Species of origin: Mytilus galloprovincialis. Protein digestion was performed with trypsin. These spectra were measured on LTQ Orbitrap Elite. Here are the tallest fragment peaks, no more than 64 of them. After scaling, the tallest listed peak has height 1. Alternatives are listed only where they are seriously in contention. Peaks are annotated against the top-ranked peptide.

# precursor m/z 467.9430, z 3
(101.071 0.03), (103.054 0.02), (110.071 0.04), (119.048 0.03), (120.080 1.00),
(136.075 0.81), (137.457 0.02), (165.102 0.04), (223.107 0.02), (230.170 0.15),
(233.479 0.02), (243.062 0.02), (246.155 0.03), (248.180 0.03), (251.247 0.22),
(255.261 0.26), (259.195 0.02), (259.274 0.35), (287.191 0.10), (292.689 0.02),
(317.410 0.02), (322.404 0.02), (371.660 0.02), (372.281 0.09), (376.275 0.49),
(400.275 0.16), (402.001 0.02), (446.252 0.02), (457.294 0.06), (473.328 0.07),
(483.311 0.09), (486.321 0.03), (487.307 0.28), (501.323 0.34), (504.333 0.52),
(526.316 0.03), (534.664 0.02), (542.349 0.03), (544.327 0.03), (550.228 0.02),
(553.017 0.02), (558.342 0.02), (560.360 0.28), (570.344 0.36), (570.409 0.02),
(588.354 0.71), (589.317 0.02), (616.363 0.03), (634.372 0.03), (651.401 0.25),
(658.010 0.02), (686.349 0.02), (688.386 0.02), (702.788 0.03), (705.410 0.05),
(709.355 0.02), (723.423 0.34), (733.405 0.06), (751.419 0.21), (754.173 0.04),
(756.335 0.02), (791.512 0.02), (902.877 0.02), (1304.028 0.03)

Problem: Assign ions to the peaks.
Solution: 120.080 Imm-F, 136.075 Imm-Y, 588.354 b4, 504.333 y2, 376.275 y1, 570.344 b4-H2O, 501.323 b3, 723.423 a5, 487.307 y2-NH3, 560.360 a4, 651.401 y3, 751.419 b5, 400.275 b2, 230.170 intact tag, 287.191 b1, 372.281 a2, 483.311 b3-H2O, 473.328 a3, 733.405 b5-H2O, 101.071 Imm-Q, 634.372 y3-NH3, 486.321 y2-H2O, 259.195 a1

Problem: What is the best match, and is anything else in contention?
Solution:
1. (tmt)-GLTSYFQK(tmt) - confident

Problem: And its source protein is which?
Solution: Sulfhydryl light chain (MGAL_10B003648, A0A8B6FBT9), residues 31 to 38.

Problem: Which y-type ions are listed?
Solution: y1, y2 and y3.

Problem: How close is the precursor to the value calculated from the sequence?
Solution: Expected m/z 467.9429; deviation +0.2 ppm.

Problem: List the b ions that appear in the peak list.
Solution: b1, b2, b3, b4 and b5.